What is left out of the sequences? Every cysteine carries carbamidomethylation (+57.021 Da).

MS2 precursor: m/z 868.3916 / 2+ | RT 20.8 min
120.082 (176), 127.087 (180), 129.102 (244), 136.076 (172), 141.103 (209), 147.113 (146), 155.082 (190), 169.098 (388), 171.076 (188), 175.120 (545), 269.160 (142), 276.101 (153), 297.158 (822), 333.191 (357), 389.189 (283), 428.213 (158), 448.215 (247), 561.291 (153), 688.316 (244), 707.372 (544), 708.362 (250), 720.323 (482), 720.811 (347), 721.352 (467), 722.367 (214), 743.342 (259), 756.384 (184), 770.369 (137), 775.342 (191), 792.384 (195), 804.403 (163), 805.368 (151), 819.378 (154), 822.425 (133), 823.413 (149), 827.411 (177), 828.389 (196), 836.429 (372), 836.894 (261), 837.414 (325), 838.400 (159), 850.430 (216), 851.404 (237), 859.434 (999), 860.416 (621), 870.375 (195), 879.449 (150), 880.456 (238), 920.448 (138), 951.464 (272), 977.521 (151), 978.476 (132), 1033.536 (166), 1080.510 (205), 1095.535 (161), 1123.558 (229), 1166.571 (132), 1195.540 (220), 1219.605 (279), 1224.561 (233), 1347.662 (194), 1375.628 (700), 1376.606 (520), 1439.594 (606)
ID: PAQPM(ox)DENEFIDASR, strong, 90%; else PAQP(ox)MDENEFIDASR, very weak, 5%
The fragments leave the site open.
Modifications: oxidation on M5
Formula: C72H110N20O28S
Calculated monoisotopic mass: 1734.7519 Da
Error: +9.6 ppm
Matched intensity: 39%
Organism: Homo sapiens
Specificity: one end was not made by the enzyme
Stretches of unproven order: P1-A2, P4-M5, A13-S14
Labelled peaks (best match):
m/z 120.082: F immonium
m/z 141.103: a2
m/z 169.098: b2
m/z 175.120: y1
m/z 269.160: a3
m/z 297.158: b3
m/z 333.191: y3
m/z 448.215: y4
m/z 561.291: y5
m/z 688.316: y12-CH4SO(2+)
m/z 708.362: y6
m/z 720.323: y12(2+)
m/z 775.342: y13-H2O(2+)
m/z 837.414: y7
m/z 951.464: y8
m/z 1080.510: y9
m/z 1195.540: y10
m/z 1224.561: b11-CH4SO
m/z 1375.628: y12-CH4SO
m/z 1439.594: y12

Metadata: The origin of the sample is Homo sapiens. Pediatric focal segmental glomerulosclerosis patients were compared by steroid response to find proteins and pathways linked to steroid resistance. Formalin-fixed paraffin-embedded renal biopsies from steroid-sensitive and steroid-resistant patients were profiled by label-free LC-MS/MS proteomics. The sample: material: kidney biopsy, formalin-fixed paraffin-embedded; clinical group: focal segmental glomerulosclerosis (children). Peptides were produced with trypsin as the protease. The measurements used Q Exactive HF as the mass spectrometer and HCD for fragmentation.